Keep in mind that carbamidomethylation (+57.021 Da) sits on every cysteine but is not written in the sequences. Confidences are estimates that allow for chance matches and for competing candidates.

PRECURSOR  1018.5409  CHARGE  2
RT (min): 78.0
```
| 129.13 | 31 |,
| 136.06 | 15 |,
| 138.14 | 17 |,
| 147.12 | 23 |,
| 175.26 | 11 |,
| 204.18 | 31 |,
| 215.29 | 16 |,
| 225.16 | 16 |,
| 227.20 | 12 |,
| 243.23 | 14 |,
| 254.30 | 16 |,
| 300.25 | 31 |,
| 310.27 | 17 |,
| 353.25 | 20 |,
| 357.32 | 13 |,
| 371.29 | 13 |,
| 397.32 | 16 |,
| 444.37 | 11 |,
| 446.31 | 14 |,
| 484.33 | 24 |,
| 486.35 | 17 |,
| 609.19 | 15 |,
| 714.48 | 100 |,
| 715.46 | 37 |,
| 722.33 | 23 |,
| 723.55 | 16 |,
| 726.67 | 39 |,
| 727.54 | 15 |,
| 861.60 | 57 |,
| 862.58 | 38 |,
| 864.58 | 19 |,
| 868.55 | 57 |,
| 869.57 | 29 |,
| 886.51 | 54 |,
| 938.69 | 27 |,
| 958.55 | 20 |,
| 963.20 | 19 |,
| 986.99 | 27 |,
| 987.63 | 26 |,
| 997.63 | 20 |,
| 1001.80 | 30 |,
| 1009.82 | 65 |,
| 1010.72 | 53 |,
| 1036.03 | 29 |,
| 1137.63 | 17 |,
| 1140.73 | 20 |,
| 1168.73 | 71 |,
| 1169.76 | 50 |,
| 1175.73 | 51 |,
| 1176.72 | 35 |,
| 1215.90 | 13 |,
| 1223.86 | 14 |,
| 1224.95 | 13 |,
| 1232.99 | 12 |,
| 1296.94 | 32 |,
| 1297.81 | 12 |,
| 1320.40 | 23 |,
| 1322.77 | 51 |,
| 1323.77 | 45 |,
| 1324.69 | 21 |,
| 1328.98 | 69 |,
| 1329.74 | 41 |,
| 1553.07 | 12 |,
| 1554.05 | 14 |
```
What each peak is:
  147.12 y1
  310.27 y2
  397.32 y3
  484.33 y4
  868.55 y8
  1175.73 y11
  1322.77 y12
  357.32 b3
  486.35 b4
  714.48 b6
  861.60 b7
  958.55 b8
  1168.73 b10
  1553.07 b14
  129.13 y1-H2O
  227.20 b2-NH3
  1140.73 a10
  1009.82 prec-H2O++
  136.06 Y immonium
  715.46 b6 isotope
  862.58 b7 isotope
  869.57 y8 isotope
  1169.76 b10 isotope
  1176.72 y11 isotope
  1323.77 y12 isotope
  1554.05 b14 isotope
Matches: {"SRLEIDFPPLPSSISSYK": "confident, 99%"}
Mods: none | Calculated monoisotopic mass: 2035.0626 Da | Precursor mass error: +2.3 ppm | Measured neutral mass: 2035.067 Da | Order not shown by the fragments: S1-L3, I5-D6, P9-L10, P11-I14

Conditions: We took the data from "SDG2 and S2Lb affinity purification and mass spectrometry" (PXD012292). The sample was sourced from Arabidopsis thaliana. Experimental condition: material: seedlings; time: 10 days old. Proteins were proteolysed with trypsin. Spectra from Orbitrap Fusion. Fragment tolerance: 0.5 m/z.